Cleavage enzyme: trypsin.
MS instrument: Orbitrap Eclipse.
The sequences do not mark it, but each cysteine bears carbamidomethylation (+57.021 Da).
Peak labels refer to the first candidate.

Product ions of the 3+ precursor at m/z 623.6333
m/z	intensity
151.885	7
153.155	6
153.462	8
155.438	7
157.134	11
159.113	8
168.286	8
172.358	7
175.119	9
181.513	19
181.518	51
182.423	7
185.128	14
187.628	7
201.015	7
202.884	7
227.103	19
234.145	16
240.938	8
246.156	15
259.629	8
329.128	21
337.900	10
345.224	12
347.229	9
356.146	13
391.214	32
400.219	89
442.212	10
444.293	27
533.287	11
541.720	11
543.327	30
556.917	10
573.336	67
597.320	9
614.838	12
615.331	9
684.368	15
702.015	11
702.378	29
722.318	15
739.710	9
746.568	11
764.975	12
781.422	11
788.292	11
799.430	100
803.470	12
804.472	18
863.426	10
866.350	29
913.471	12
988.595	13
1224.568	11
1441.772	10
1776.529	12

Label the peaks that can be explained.
175.119: y1; 246.156: y2; 345.224: y3; 444.293: y4; 573.336: y5; 702.378: y6; 799.430: y7; 400.219: y7 2+; 913.471: y8; 185.128: b2; 722.318: b6; 684.368: y6-H2O; 781.422: y7-H2O; 391.214: y7-H2O 2+; 157.134: a2; 227.103: internal PE; 356.146: internal PEE

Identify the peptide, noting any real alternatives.
LAECFTFSNPEEVVAR [0.99]

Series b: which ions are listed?
b2 and b6.

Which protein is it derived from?
Uncharacterized protein (CHLRE_01g029800v5, A0A2K3E6P4), residues 410 to 425.